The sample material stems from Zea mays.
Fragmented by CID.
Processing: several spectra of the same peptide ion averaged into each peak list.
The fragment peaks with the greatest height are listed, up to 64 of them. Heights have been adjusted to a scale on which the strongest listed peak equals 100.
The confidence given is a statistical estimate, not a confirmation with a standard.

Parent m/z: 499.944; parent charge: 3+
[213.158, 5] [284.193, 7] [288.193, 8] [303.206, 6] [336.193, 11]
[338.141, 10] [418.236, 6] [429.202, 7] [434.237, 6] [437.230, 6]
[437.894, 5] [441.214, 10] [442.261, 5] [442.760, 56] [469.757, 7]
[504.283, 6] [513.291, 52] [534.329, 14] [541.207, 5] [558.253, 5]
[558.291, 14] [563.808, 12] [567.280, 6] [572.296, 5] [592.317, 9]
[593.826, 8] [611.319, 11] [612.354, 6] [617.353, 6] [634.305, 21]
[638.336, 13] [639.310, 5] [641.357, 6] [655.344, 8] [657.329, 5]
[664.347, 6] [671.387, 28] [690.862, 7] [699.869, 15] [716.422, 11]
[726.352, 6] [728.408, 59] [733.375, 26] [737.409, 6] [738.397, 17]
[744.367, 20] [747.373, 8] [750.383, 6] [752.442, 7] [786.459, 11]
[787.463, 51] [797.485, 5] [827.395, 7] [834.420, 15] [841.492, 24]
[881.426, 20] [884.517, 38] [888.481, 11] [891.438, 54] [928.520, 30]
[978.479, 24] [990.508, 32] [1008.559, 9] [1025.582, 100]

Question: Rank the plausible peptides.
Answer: VAGSGTPSLGHFVIR
ID confidence: firm

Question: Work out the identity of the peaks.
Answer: {"VI internal": 213.16, "y2": 288.19, "y5^2": 336.19, "GHFV internal": 441.21, "y9-H2O^2": 504.28, "y9^2": 513.29, "y4": 534.33, "y10^2": 563.81, "y11^2": 592.32, "b8-H2O": 639.31, "y13-H2O^2": 655.34, "y13^2": 664.35, "y5": 671.39, "y14-H2O^2": 690.86, "y14^2": 699.87, "y6": 728.41, "b10": 827.40, "y7": 841.49, "y8": 928.52, "y9-NH3": 1008.56, "y9": 1025.58}

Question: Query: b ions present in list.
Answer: b10.

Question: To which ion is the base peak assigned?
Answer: The ion y9 accounts for m/z 1025.582: the last 9 residues (PSLGHFVIR), charge 1+.

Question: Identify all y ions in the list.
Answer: y2, y4, y5, y6, y7, y8, y9, y10, y11, y13 and y14.